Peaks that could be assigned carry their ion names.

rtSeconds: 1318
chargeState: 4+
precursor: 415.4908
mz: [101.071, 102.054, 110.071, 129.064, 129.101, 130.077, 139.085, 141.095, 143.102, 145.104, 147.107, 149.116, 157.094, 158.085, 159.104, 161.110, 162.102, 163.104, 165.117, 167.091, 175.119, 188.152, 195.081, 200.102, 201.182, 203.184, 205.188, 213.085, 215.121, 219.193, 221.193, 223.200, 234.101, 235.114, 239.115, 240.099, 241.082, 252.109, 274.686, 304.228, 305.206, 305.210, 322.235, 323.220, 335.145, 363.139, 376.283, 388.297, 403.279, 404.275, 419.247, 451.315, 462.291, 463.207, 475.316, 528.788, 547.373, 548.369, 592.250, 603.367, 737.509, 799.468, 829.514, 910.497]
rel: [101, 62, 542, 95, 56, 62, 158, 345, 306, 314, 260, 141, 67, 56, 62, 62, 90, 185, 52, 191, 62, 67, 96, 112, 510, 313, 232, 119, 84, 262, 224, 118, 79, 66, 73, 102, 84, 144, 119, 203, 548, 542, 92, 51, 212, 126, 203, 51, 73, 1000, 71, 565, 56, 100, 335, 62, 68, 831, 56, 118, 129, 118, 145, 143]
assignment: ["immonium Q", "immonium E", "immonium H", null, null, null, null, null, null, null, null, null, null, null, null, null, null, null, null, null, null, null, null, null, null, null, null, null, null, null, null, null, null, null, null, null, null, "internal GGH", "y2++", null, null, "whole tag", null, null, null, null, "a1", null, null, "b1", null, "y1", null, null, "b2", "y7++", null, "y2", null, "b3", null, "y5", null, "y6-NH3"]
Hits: {"[iTRAQ8plex]-VAQEQGGHPK[iTRAQ8plex]": 0.99}
Chemical formula: C58[13C]14H119N21[15N]2O21 | Monoisotopic mass: 1657.9361 Da | Precursor mass error: -1.2 ppm | Explained intensity: 41% | Bonds covered: 6 of 9 | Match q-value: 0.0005 | Protein's organism: Homo sapiens | Measured neutral mass: 1657.934 Da

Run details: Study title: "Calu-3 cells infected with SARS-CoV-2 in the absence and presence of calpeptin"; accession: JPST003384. Biological source: Homo sapiens. Sample conditions: strain: Calu-3; material: cells. Cleaved with trypsin. The data come from TripleTOF 5600.